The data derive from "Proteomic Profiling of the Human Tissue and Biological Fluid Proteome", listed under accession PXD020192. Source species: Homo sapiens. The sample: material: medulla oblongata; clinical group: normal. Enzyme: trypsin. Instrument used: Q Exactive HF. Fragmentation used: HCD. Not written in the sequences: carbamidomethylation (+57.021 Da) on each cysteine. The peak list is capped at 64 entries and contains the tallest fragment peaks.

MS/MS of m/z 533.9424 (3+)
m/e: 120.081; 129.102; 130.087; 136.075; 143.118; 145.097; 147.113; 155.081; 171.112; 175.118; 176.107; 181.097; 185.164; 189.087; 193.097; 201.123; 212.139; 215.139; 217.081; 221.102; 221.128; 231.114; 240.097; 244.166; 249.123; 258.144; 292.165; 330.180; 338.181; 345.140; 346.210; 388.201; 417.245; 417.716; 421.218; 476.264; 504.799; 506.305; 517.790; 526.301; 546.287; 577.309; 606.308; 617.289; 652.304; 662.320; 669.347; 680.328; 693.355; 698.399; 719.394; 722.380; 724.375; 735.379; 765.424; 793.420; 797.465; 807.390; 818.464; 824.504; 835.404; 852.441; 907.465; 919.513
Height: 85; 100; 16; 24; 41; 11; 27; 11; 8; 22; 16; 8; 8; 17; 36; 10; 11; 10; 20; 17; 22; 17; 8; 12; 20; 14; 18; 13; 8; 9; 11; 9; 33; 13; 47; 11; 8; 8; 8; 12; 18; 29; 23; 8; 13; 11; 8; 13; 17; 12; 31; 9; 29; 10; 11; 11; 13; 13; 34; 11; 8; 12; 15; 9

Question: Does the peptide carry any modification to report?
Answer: None to report.

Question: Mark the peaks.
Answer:
m/z 147.113: y1
m/z 346.210: y3
m/z 417.245: y4
m/z 546.287: y5
m/z 693.355: y6
m/z 807.390: y7
m/z 680.328: b6
m/z 793.420: b7
m/z 907.465: b8
m/z 129.102: y1-H2O
m/z 130.087: y1-NH3
m/z 258.144: y2-NH3
m/z 338.181: y6-H2O++
m/z 155.081: b2-H2O
m/z 662.320: b6-H2O
m/z 145.097: a2
m/z 765.424: a7
m/z 421.218: internal RYT
m/z 120.081: imm F
m/z 136.075: imm Y

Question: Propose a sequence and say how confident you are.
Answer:
- ATSRYTLNFEAAQK [very strong]

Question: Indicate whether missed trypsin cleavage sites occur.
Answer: Yes, 1; the enzyme did not cut after R4.

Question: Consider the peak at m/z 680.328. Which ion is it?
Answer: m/z: 680.328 | Ion: b6 | Description: the first 6 residues (ATSRYT), charge 1+

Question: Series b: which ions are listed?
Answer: b6, b7 and b8.

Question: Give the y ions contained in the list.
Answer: y1, y3, y4, y5, y6 and y7.